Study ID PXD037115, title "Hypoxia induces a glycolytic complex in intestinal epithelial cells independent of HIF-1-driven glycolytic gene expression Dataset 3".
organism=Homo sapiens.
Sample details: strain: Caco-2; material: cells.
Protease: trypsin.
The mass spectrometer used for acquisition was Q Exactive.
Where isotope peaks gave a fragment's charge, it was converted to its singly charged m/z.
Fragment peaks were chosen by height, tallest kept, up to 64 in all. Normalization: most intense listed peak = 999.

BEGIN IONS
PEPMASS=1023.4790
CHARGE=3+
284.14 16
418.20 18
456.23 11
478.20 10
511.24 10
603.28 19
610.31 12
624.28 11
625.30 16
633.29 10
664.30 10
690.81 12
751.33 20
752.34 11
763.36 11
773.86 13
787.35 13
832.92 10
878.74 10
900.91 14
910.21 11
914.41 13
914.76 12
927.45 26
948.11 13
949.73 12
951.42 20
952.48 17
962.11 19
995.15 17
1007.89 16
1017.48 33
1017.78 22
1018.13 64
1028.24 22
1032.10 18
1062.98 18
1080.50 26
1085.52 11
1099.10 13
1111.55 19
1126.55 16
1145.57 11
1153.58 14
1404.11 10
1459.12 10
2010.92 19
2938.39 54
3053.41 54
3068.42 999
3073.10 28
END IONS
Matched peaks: [(418.20, "y3"), (1017.48, "p-H2O^3"), (1111.55, "b19^2"), (1145.57, "b9")]
Top candidate: ENYRFHAINGYIM(ox)DTLPGLVMAQDQR
Est. probability: 0.30
Alternative assignments: ENYRFHAINGYIMDTLPGLVM(ox)AQDQR 0.30
Observed mass: 3067.415 Da